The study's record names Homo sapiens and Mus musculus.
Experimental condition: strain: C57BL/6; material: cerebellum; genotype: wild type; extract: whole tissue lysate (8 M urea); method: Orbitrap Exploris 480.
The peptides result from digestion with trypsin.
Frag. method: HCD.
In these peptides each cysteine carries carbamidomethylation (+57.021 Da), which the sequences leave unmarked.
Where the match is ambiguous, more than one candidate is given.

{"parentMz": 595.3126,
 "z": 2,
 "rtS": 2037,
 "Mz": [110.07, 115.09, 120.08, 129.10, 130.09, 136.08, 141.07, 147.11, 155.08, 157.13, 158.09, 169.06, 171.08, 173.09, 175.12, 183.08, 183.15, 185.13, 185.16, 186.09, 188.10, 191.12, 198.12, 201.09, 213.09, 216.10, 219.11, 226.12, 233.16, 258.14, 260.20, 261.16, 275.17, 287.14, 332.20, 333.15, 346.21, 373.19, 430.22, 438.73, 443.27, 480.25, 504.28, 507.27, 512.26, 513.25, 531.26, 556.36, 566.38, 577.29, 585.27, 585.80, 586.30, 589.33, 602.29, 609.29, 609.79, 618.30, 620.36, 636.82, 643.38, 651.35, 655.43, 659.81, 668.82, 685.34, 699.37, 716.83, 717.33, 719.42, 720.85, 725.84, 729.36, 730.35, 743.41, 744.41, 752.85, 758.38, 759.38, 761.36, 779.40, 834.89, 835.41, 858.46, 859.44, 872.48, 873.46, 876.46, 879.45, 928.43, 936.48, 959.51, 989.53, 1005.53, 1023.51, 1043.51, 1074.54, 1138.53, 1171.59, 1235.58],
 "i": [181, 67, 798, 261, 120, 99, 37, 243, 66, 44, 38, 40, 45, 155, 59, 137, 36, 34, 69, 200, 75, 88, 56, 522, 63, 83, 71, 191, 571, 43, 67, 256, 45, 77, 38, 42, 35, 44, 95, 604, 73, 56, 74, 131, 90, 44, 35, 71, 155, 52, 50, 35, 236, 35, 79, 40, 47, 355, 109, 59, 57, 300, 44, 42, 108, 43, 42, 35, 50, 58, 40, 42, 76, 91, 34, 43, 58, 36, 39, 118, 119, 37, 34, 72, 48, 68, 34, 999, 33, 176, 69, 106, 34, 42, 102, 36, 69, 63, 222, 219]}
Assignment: EAIPQFSAAQK (prob. 99%)
Chemical formula: C53H84N14O17
Calculated monoisotopic mass: 1188.6139 Da
Precursor error: -2.7 ppm
Intensity explained: 41%
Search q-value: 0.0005
Taxon: Mus musculus
Neutral mass: 1188.611 Da
Residues whose order the peaks leave open: E1-A2, S7-A8
Identified fragments:
120.08	imm(F)
129.10	y1-H2O
130.09	y1-NH3
147.11	y1
173.09	a2
183.08	b2-H2O
201.09	b2
258.14	y2-NH3
275.17	y2
346.21	y3
373.19	internal-PQF
430.22	y8-NH3^2
438.73	y8^2
504.28	y5
602.29	internal-PQFSAA
651.35	y6
779.40	y7
876.46	y8
989.53	y9
1043.51	b10